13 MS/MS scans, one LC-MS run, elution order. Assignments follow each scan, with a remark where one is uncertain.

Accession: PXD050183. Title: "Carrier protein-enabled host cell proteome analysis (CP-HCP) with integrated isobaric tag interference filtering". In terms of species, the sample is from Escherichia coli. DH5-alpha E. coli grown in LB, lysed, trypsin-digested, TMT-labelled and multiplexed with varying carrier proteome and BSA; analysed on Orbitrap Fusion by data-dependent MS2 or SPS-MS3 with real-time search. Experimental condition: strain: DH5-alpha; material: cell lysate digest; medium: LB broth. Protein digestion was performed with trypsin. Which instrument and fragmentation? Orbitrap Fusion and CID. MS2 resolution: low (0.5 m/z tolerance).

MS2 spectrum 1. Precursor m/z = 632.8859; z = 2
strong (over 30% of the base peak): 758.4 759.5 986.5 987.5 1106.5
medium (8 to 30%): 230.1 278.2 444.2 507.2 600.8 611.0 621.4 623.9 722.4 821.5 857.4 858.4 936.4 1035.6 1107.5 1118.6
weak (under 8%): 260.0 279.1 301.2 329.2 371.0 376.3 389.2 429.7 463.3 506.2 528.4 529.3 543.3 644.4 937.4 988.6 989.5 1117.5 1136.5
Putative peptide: [TMT6plex]-VDVTGTSK[TMT6plex] 99%
Taxon: Escherichia coli
Observed mass: 1263.757 Da
Assigned peaks: 376.3 is y1; 463.3 is y2; 621.4 is y4; 722.4 is y5; 821.5 is y6; 936.4 is y7; 329.2 is b1; 444.2 is b2; 543.3 is b3; 644.4 is b4; 301.2 is a1; 623.9 is prec-H2O^2+; 937.4 is y7 isotope

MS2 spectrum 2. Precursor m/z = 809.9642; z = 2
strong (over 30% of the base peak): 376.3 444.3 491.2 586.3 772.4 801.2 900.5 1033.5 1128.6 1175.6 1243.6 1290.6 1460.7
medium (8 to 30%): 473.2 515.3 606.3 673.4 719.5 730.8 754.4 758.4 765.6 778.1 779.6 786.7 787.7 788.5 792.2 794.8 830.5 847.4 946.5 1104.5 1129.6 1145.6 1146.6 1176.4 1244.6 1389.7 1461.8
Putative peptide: [TMT6plex]-VDAASVQLDDK[TMT6plex] 99%
Taxon: Escherichia coli
Observed mass: 1617.914 Da
Assigned peaks: 376.3 is y1; 491.2 is y2; 606.3 is y3; 719.5 is y4; 847.4 is y5; 946.5 is y6; 1033.5 is y7; 1104.5 is y8; 1175.6 is y9; 1290.6 is y10; 444.3 is b2; 515.3 is b3; 586.3 is b4; 673.4 is b5; 772.4 is b6; 900.5 is b7; 1128.6 is b9; 1243.6 is b10; 473.2 is y2-H2O; 830.5 is y5-NH3; 754.4 is b6-H2O; 801.2 is prec-H2O^2+; 1129.6 is b9 isotope; 1176.4 is y9 isotope; 1244.6 is b10 isotope

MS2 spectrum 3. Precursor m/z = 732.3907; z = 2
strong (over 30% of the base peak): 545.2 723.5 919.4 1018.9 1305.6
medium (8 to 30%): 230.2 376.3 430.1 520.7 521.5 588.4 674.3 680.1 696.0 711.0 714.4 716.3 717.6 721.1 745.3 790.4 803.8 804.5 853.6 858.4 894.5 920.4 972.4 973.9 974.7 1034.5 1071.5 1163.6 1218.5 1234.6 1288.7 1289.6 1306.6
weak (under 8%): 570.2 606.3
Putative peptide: [TMT6plex]-AEDEAINVFAR 99%
Taxon: Escherichia coli
Observed mass: 1462.767 Da
Assigned peaks: 606.3 is y5; 790.4 is y7; 919.4 is y8; 1034.5 is y9; 1163.6 is y10; 430.1 is b2; 545.2 is b3; 674.3 is b4; 745.3 is b5; 858.4 is b6; 972.4 is b7; 1071.5 is b8; 1218.5 is b9; 1289.6 is b10; 723.5 is prec-H2O^2+; 920.4 is y8 isotope

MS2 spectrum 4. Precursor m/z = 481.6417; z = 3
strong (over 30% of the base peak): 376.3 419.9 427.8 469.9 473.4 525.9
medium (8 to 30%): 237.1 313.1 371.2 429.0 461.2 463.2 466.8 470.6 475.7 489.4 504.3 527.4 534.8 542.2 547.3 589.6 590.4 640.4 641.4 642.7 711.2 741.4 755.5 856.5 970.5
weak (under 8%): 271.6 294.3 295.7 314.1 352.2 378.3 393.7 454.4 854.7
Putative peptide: [TMT6plex]-IIAIDTNPK[TMT6plex] 99%
Taxon: Escherichia coli
Observed mass: 1441.903 Da
Assigned peaks: 376.3 is y1; 473.4 is y2; 294.3 is y3^2+; 527.4 is b3; 640.4 is b4; 755.5 is b5; 378.3 is b5^2+; 856.5 is b6; 419.9 is b6-H2O^2+; 970.5 is b7 or y7-NH3; 475.7 is prec-H2O^3+; 641.4 is b4 isotope

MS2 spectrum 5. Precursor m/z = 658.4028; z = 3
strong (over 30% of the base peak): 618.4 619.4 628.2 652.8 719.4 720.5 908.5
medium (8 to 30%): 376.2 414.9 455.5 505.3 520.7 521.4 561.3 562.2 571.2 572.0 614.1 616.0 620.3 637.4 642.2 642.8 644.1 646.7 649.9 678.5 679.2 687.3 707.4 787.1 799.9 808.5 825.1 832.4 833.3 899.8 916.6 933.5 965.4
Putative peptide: [TMT6plex]-ALREELVTLTGGQK[TMT6plex] 99%
Taxon: Escherichia coli
Observed mass: 1972.187 Da
Assigned peaks: 376.2 is y1; 561.3 is y3; 618.4 is y4; 719.4 is y5; 832.4 is y6; 933.5 is y7; 414.9 is b5^2+; 571.2 is b8^2+; 628.2 is b9^2+; 678.5 is b10^2+; 707.4 is b11^2+; 520.7 is b7^2+ or y12^3+; 652.8 is prec-H2O^3+

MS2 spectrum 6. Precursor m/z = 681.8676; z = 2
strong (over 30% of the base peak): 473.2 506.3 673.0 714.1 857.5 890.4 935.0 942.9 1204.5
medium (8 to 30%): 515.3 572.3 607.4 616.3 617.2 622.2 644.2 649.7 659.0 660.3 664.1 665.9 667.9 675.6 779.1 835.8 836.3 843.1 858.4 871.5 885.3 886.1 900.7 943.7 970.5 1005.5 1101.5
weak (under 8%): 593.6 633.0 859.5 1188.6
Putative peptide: [TMT6plex]-QDVLGDLMSR 99%
Taxon: Escherichia coli
Observed mass: 1361.721 Da
Assigned peaks: 506.3 is y4; 890.4 is y8; 1005.5 is y9; 473.2 is b2; 572.3 is b3; 857.5 is b6; 970.5 is b7; 1101.5 is b8; 1188.6 is b9; 660.3 is y6-H2O; 673.0 is prec-H2O^2+; 858.4 is b6 isotope

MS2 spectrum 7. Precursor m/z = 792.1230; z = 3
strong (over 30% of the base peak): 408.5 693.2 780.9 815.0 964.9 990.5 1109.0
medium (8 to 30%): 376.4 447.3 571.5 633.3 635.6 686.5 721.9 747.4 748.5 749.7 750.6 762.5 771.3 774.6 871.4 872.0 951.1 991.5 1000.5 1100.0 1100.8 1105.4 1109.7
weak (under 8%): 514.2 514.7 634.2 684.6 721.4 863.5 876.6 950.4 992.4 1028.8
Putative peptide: [TMT6plex]-LK[TMT6plex]DLVNQDGGENWAK[TMT6plex] 99%
Taxon: Escherichia coli
Observed mass: 2373.347 Da
Assigned peaks: 376.4 is y1; 447.3 is y2; 633.3 is y3; 747.4 is y4; 876.6 is y5; 990.5 is y7; 1105.4 is y8; 780.9 is y12^2+; 408.5 is b3^2+; 571.5 is b6^2+; 635.6 is b7^2+; 693.2 is b8^2+; 721.4 is b9^2+; 871.4 is b12^2+; 964.9 is b13^2+; 1000.5 is b14^2+; 771.3 is y12-H2O^2+; 748.5 is y4 isotope

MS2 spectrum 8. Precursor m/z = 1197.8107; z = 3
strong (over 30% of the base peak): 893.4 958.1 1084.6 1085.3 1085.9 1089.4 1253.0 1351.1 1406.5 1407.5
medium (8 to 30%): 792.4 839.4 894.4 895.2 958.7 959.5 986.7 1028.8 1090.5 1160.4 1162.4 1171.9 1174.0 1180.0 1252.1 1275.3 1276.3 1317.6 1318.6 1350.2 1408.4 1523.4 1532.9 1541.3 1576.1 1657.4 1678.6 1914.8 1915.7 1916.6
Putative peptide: [TMT6plex]-C[Carbamidomethyl]SADETPVC[Carbamidomethyl]C[Carbamidomethyl]C[Carbamidomethyl]MDVGTIMDNSDC[Carbamidomethyl]TASYSR 90%
Taxon: Escherichia coli
Observed mass: 3590.410 Da
Assigned peaks: 1160.4 is y10; 1275.3 is y11; 1406.5 is y12; 839.4 is y15^2+; 1171.9 is y20^2+; 1252.1 is y21^2+; 1350.2 is y23^2+; 792.4 is b5; 893.4 is b6; 1089.4 is b8; 1914.8 is b14; 958.1 is b14^2+; 986.7 is b15^2+; 1084.6 is b17-H2O^2+; 894.4 is b6 isotope; 1090.5 is b8 isotope; 1276.3 is y11 isotope; 1407.5 is y12 isotope; 1915.7 is b14 isotope

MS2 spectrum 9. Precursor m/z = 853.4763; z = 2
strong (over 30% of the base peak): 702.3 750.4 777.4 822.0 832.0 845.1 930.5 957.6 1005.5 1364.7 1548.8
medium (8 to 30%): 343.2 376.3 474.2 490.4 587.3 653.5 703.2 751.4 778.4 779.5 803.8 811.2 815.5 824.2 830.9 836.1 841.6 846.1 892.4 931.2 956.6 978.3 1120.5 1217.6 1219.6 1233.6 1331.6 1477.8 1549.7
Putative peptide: [TMT6plex]-EEFDVQTQVLLR 60%; [TMT6plex]-IFGRGEAEIESIR 10%
Observed mass: 1704.938 Da
Assigned peaks, assuming the first: 956.6 is y8; 750.4 is b4; 751.4 is b4 isotope

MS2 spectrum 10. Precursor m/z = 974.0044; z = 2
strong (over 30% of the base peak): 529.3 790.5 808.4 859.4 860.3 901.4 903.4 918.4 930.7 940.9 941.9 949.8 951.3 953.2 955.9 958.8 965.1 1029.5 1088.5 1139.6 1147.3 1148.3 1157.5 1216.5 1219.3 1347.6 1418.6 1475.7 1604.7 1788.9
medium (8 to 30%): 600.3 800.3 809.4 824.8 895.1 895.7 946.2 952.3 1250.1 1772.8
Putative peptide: [TMT6plex]-LGEAMQAVQFGNPAER 99%
Taxon: Escherichia coli
Observed mass: 1945.994 Da
Assigned peaks: 918.4 is y8; 1088.5 is y10; 1216.5 is y11; 1347.6 is y12; 1418.6 is y13; 1604.7 is y15; 529.3 is b3; 600.3 is b4; 859.4 is b6; 1029.5 is b8; 1157.5 is b9; 1475.7 is b12; 1772.8 is b15; 965.1 is prec-H2O^2+

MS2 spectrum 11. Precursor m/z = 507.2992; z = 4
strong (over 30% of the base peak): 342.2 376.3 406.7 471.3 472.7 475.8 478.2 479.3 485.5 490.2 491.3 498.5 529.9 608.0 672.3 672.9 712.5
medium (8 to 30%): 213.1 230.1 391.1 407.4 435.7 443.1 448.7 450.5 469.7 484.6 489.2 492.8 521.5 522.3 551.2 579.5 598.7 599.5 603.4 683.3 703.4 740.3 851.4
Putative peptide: [TMT6plex]-LQPDEGVDIQVLNK[TMT6plex] 99%
Taxon: Escherichia coli
Observed mass: 2025.168 Da
Assigned peaks: 376.3 is y1; 490.2 is y2; 603.4 is y3; 529.9 is y7^2+; 579.5 is y8^2+; 608.0 is y9^2+; 672.3 is y10^2+; 471.3 is b2; 683.3 is b4; 712.5 is b11^2+; 851.4 is b6-H2O; 475.8 is b7-H2O^2+; 703.4 is b11-H2O^2+

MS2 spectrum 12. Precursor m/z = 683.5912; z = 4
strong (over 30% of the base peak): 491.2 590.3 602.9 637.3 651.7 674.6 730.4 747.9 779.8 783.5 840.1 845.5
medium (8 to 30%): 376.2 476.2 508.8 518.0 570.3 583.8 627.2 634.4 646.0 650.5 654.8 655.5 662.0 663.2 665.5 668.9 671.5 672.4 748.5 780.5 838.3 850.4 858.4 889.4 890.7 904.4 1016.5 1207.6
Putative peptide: [TMT6plex]-YSDNESQLASVMAHEISHVTQR 90%
Taxon: Escherichia coli
Observed mass: 2730.336 Da
Assigned peaks: 654.8 is y11^2+; 747.9 is y13^2+; 783.5 is y14^2+; 840.1 is y15^2+; 904.4 is y16^2+; 780.5 is y21^3+; 838.3 is b5; 646.0 is y11-H2O^2+

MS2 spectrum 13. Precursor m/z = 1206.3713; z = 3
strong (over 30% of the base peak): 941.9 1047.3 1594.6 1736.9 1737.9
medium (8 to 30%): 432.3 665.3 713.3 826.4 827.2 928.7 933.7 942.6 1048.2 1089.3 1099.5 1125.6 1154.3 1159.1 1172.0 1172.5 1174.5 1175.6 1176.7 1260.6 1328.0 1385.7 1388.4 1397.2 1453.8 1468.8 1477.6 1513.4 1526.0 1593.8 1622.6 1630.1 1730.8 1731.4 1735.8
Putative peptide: [TMT6plex]-MAPALLTGNTIVIK[TMT6plex]PSEFTPNNAIAFAK[TMT6plex] 90%
Taxon: Escherichia coli
Observed mass: 3616.092 Da
Assigned peaks: 665.3 is y4; 1174.5 is y9; 1735.8 is y14; 1047.3 is y15^2+; 1260.6 is y19^2+; 1593.8 is y26^2+; 432.3 is b2; 713.3 is b5; 826.4 is b6; 941.9 is b14^2+; 1172.0 is b18^2+; 1328.0 is b21^2+; 1089.3 is b17-H2O^2+